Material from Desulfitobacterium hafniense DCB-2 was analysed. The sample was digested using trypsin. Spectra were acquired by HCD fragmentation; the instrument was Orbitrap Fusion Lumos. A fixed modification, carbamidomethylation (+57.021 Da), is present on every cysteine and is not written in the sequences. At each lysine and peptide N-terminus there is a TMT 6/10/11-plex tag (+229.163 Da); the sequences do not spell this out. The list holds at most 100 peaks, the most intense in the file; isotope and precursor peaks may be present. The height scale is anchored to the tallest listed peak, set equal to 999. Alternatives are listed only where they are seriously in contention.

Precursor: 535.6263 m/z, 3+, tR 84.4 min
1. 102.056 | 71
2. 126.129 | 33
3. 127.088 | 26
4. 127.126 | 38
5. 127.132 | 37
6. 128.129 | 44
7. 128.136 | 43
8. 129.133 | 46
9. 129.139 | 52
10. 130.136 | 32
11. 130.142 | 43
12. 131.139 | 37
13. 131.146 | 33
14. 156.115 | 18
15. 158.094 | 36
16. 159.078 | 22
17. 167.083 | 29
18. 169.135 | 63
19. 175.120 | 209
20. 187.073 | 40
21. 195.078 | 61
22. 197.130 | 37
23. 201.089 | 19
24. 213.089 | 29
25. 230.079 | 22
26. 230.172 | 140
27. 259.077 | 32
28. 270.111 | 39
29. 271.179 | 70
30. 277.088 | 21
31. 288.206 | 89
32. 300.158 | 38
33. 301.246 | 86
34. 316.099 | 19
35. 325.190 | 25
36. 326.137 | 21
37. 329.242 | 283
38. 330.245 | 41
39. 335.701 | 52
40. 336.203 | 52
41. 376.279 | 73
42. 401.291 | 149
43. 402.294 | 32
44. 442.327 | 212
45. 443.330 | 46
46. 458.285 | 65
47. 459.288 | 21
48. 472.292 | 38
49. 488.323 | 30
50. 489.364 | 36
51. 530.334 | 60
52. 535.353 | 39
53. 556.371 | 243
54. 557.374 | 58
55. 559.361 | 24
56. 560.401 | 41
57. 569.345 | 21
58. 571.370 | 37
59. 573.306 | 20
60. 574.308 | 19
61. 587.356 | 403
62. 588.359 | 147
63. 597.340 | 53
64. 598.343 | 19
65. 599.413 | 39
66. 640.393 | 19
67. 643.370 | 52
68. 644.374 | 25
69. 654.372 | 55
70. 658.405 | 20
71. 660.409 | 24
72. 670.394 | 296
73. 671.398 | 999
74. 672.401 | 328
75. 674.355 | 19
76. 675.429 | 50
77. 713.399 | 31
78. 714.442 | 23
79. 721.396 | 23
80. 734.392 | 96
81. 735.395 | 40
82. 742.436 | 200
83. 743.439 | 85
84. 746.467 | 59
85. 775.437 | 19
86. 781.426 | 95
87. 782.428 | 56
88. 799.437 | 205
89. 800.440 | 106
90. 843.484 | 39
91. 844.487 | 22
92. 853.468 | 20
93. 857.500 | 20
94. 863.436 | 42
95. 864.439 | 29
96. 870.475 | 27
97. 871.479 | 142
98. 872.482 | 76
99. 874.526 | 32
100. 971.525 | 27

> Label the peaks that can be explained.
175.120 y1 +R; 288.206 y2 +L; 401.291 y3 +I; 530.334 y4 +E; 587.356 y5 +G; 734.392 y6 +M[Oxidation]; 863.436 y7 +E; 329.242 b1 +V; 442.327 b2 +L; 556.371 b3 +N; 671.398 b4 +D; 742.436 b5 +A; 871.479 b6 +E; 158.094 y1-NH3; 271.179 y2-NH3; 569.345 y5-H2O; 670.394 y6-CH4SO; 799.437 y7-CH4SO; 870.475 y8-CH4SO; 654.372 b4-NH3; 853.468 b6-H2O; 301.246 a1; 714.442 a5; 843.484 a6; 159.078 internal-DA-CO; 187.073 internal-DA; 201.089 internal-AE; 230.079 internal-ND; 259.077 internal-EM[Oxidation]-H2O; 277.088 internal-EM[Oxidation]; 300.158 internal-GEI; 102.056 immonium E; 230.172 intact tag; 126.129 tag reporter; 127.126 tag reporter; 127.132 tag reporter; 128.129 tag reporter; 128.136 tag reporter; 129.133 tag reporter; 129.139 tag reporter; 130.136 tag reporter; 130.142 tag reporter; 131.139 tag reporter; 131.146 tag reporter; 330.245 b1 iso1; 402.294 y3 iso1; 443.330 b2 iso1; 557.374 b3 iso1; 588.359 y5 iso1; 672.401 b4 iso1; 735.395 y6 iso1; 743.439 b5 iso1; 800.440 y7-CH4SO iso1; 844.487 a6 iso1; 864.439 y7 iso1; 872.482 b6 iso1

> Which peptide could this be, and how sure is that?
VLNDAEM[Oxidation]GEILR (confidence 0.99)